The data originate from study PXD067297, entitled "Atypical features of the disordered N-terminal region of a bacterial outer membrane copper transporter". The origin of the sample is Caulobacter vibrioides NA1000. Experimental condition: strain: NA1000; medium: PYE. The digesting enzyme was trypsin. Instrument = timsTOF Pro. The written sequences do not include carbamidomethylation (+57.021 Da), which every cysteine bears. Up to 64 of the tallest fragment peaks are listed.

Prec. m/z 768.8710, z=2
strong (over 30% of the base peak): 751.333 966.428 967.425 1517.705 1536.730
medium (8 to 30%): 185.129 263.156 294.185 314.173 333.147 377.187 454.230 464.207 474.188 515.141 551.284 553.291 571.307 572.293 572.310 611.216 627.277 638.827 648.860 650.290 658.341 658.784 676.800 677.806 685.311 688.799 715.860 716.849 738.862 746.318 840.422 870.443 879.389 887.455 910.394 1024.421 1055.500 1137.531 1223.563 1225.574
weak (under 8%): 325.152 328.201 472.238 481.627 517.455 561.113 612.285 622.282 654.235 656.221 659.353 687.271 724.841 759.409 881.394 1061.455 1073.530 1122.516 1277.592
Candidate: ALETGVSQTWSN(+0.98)SR
Certainty: fair
Competing matches: none close
Interpreted peaks:
mz,ion
185.129,b2
314.173,b3
454.230,b5-H2O
464.207,y4
472.238,b5
553.291,b6-H2O
571.307,b6
612.285,y11^2
650.290,y5
658.341,b7
676.800,y12^2
724.841,y13-NH3^2
751.333,y6
879.389,y7
887.455,b9
966.428,y8
1055.500,b10-H2O
1073.530,b10
1122.516,y10
1223.563,y11
1536.730,precursor